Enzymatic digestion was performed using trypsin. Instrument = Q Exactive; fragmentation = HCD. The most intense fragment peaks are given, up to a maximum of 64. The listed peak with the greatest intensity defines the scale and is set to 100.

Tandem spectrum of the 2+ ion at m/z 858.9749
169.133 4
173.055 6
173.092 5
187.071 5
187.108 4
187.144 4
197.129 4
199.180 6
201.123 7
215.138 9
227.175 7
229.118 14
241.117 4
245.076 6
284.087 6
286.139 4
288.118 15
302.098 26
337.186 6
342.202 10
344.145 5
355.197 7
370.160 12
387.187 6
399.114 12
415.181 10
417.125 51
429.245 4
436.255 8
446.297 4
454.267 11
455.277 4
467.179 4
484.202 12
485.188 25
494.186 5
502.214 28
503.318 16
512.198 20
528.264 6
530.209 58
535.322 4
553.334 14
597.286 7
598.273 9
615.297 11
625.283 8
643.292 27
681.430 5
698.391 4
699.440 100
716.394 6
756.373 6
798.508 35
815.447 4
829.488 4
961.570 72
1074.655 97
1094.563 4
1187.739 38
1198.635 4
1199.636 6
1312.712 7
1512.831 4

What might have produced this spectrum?
* DGEDLIIYVPVGTVVK - secure

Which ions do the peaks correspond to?
* 699.440 = y7
* 1074.655 = y10
* 961.570 = y9
* 530.209 = b5
* 417.125 = b4
* 1187.739 = y11
* 798.508 = y8
* 502.214 = a5
* 643.292 = b6
* 302.098 = b3
* 512.198 = b5-H2O
* 503.318 = y5
* 553.334 = internal PVGTVV
* 229.118 = internal DL
* 399.114 = b4-H2O
* 454.267 = internal PVGTV
* 615.297 = a6
* 342.202 = internal DLI
* 415.181 = internal GEDL
* 625.283 = b6-H2O
* 201.123 = internal TV
* 227.175 = internal LI
* 355.197 = internal PVGT
* 245.076 = internal ED
* 284.087 = b3-H2O
* 199.180 = internal LI-CO
* 756.373 = b7
* 173.055 = b2
* 681.430 = y7-H2O
* 187.071 = internal GE
* 169.133 = internal VP-CO
* 446.297 = y4
* 197.129 = internal VP

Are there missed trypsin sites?
No site was missed.